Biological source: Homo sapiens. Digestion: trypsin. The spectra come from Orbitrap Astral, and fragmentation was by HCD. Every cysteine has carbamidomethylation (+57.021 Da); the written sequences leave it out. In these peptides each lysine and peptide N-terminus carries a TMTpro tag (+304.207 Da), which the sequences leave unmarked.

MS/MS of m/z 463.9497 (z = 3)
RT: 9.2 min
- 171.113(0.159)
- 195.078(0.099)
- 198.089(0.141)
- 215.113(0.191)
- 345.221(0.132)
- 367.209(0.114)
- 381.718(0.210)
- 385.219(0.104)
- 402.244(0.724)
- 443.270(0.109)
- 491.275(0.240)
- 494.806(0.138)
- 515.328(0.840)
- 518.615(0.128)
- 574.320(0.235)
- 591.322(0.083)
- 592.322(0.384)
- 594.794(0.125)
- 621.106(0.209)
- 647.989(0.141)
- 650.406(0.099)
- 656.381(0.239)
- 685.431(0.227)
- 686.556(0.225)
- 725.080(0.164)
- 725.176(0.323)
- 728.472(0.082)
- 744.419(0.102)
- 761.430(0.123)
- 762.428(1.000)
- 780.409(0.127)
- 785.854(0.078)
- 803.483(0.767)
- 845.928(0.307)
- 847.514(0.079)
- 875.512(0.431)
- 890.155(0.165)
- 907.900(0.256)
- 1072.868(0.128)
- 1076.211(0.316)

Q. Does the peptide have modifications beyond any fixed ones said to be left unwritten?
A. The answer is no.

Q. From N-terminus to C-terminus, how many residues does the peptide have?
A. Number of residues: 11.

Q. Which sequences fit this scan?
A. GETLGIIGLGR [almost certain]

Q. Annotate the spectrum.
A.
171.113,int(LG)
215.113,y2-17
345.221,y3
385.219,y4-17
402.244,y4
491.275,b2
515.328,y5
592.322,b3
685.431,y7
744.419,b5-18
762.428,b5
847.514,a6
875.512,b6

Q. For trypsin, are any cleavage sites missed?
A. Missed sites: 0.

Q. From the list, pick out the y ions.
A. y3, y4, y5 and y7.

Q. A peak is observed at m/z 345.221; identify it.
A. The signal at m/z 345.221 is annotated y3: the last 3 residues (LGR), charge 1+.